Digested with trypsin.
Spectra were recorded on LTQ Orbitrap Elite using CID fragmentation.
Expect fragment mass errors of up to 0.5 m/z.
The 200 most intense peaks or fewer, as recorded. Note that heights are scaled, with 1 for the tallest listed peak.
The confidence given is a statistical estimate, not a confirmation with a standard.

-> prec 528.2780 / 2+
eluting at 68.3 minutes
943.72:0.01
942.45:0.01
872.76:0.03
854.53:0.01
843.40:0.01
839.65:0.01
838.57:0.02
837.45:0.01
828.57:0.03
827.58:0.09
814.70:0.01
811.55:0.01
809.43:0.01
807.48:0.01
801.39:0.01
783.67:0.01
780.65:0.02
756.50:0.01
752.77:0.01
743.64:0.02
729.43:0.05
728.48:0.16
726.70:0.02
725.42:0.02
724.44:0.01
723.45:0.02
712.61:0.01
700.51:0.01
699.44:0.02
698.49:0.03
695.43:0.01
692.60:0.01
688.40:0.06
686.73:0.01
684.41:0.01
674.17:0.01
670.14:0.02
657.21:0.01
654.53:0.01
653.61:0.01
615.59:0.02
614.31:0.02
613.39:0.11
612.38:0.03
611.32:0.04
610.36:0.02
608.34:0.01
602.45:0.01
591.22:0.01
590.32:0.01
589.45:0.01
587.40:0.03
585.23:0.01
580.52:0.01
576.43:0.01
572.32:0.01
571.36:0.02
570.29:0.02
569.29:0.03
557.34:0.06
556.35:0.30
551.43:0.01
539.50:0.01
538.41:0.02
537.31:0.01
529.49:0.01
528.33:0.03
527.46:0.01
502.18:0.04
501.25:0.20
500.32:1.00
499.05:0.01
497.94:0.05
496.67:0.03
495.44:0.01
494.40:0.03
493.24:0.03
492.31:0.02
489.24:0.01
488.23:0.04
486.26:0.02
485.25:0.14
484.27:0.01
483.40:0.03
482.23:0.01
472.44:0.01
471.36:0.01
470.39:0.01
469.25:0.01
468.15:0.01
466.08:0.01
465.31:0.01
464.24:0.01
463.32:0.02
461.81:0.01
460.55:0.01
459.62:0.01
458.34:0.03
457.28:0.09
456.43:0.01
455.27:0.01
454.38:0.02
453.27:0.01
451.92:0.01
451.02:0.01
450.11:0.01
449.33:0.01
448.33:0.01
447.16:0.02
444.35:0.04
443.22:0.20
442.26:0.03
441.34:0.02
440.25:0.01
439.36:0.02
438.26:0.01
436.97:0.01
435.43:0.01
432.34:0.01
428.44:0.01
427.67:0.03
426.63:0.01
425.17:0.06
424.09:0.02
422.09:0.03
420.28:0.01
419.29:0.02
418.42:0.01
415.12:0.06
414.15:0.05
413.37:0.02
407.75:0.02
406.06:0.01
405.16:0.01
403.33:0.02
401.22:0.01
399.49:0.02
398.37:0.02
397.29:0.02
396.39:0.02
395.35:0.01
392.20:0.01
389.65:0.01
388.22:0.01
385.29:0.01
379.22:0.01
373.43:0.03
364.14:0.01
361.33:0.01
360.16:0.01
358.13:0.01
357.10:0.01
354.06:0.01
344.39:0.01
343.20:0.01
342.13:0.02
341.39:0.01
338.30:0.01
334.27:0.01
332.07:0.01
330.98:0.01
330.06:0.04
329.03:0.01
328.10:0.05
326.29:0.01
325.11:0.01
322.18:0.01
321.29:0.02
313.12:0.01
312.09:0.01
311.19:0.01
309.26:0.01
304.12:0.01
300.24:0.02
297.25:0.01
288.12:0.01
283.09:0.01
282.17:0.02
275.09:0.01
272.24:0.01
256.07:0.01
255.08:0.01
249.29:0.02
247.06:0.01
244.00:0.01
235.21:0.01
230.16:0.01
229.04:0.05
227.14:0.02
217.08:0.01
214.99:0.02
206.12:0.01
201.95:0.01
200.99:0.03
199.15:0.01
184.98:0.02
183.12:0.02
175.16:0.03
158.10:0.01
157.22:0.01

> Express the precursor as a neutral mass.
1054.541 Da [(m/z − 1.00728) × 2].

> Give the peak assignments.
500.32 -> y5, 556.35 -> b5, 443.22 -> b4, 501.25 -> y5+i, 728.48 -> y7, 613.39 -> y6, 827.58 -> y8, 557.34 -> b5+i, 425.17 -> b4-H2O, 729.43 -> y7+i, 328.10 -> b3, 229.04 -> b2, 444.35 -> b4+i, 828.57 -> y8+i, 175.16 -> y1, 538.41 -> b5-H2O, 614.31 -> y6+i, 539.50 -> b5-H2O+i

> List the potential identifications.
LDVDIPNGGR [firm, 99%]

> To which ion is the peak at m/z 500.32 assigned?
Ion: y5. m/z: 500.32. Corresponds to the last 5 residues (PNGGR), charge 1+.